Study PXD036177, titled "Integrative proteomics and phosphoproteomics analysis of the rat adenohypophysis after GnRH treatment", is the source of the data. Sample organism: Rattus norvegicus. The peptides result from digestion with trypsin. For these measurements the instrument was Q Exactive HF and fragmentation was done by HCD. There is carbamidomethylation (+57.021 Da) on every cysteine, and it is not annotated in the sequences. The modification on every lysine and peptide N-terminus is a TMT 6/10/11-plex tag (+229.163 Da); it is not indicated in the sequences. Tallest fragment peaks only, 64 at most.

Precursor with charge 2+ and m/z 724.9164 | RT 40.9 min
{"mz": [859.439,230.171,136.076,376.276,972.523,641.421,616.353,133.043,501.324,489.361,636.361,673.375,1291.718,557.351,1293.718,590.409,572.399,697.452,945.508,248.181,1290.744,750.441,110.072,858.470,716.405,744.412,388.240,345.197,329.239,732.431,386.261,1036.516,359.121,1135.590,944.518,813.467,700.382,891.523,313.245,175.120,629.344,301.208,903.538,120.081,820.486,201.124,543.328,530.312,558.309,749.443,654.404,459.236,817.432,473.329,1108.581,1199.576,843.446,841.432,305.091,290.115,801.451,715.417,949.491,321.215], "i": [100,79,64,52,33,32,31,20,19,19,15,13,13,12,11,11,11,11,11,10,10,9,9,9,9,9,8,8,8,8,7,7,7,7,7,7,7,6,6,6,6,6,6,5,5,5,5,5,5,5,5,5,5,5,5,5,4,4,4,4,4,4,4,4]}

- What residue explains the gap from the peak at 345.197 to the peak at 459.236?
  The spacing of 114.039 matches asparagine (N), whose residue mass is 114.043.

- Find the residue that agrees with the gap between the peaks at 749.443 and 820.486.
  The match is alanine (A): gap 71.043, residue mass 71.037.

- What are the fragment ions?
  230.171 whole tag | 376.276 y(1) | 636.361 y(3) | 716.405 precursor-NH3 2+ | 345.197 b(1) | 944.518 b(7) | 813.467 b(6) | 700.382 b(5) | 891.523 y(6) | 629.344 b(4) | 820.486 y(5) | 530.312 a(3) | 558.309 b(3) | 749.443 y(4) | 459.236 b(2)

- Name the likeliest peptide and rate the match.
  DNVAALMEK
Reliability: 0.99

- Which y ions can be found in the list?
  y1, y3, y4, y5 and y6.

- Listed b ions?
  b1, b2, b3, b4, b5, b6 and b7.

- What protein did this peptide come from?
  non-specific serine/threonine protein kinase (Vrk1, A0A8I5XW39), residues 280 to 288 (shared; other genes: 1).

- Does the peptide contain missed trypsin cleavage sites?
  It has none.